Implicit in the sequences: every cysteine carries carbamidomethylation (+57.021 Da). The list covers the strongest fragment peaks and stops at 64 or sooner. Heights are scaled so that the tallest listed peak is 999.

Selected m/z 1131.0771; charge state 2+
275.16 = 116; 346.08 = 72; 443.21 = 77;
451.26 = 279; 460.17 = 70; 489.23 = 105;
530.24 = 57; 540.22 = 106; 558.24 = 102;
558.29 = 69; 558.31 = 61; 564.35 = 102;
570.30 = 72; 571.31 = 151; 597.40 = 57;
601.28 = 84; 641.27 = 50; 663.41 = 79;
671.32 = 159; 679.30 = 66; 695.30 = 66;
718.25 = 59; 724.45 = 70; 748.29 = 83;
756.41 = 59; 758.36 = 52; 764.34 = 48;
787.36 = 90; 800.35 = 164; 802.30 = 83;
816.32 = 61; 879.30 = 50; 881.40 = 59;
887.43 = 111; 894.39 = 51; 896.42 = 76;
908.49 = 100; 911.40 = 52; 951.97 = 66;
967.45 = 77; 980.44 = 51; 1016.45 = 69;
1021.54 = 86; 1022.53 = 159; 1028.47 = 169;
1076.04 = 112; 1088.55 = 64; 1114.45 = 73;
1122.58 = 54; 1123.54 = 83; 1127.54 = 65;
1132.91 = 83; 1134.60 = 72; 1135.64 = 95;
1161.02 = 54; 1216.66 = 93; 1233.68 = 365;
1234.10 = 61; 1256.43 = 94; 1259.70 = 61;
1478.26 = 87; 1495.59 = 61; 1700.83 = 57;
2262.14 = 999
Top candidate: VDDDILDEIVINEDVIYLR (90%)
Modified residues: none; Precursor error: -3.5 ppm; Intensity explained: 28%; Bond coverage: 8 of 18; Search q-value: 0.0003; Source protein: Complement C4 (c4, A0A6P6LD37); Position in protein: 749-767; Neutral mass: 2260.140 Da
Annotation:
451.26 y3
564.35 y4
663.41 y5
1021.54 y8
1134.60 y9
1233.68 y10
558.24 b5
671.32 b6
1028.47 b9
1127.54 b10
1216.66 y10-NH3
540.22 b5-H2O
530.24 a5
1122.58 p-NH3++
346.08 int. DDD

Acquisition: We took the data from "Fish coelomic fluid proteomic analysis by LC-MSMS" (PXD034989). The digest was prepared with trypsin. Instrument: timsTOF Pro.